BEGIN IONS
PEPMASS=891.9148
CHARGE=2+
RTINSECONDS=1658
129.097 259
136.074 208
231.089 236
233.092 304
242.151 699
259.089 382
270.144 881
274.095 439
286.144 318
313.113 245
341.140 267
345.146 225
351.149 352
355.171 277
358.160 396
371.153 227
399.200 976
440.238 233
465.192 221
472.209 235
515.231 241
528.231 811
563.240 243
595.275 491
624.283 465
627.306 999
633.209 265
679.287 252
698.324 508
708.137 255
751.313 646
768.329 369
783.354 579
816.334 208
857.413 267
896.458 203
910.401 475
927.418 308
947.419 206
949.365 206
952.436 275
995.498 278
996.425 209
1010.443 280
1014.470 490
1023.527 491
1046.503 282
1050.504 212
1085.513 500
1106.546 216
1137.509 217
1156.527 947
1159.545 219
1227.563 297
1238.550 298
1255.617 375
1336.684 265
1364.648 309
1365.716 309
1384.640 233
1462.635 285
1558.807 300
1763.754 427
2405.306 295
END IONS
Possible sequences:
  [Acetyl]-AGVEEVAASGSHLNGDLD, 0.99
Modifications: acetylation on the N-terminus; Monoisotopic mass: 1781.8068 Da; Mass error: +4.6 ppm; Explained intensity: 47%; Backbone bonds with an ion: 10 of 17; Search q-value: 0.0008; Protein match: Methionine aminopeptidase 2 (METAP2, P50579); Position in protein: 2-19; Taxon: Homo sapiens; Precursor neutral mass: 1781.815 Da; Residues the ladder does not order: A1-V3, G10-S11, L13-N14, G15-D18
Peak annotations:
242.151  a3
259.089  EE internal
270.144  b3
286.144  GVE internal
358.160  VEE internal
399.200  b4
528.231  b5
627.306  b6
698.324  b7
783.354  y7
910.401  y9-NH3
927.418  y9
996.425  y10-H2O
1014.470  y10
1085.513  y11
1137.509  b12
1156.527  y12
1238.550  y13-NH3
1255.617  y13
1364.648  b14
1384.640  y14

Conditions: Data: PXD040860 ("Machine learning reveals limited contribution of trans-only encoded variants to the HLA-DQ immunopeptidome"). The sample under study is from Homo sapiens. Sample details: run type: fraction series; strain: IHW09031; material: HLA-homozygous B lymphoblastoid cells; medium: RPMI with 15% fetal bovine serum and sodium pyruvate; extract: HLA-DQ-bound peptides (SPVL3 antibody affinity eluate); fraction: RP-HPLC fraction 21. Keep in mind that nobody digested this sample with a protease before measuring it. For these measurements the instrument was TripleTOF 5600.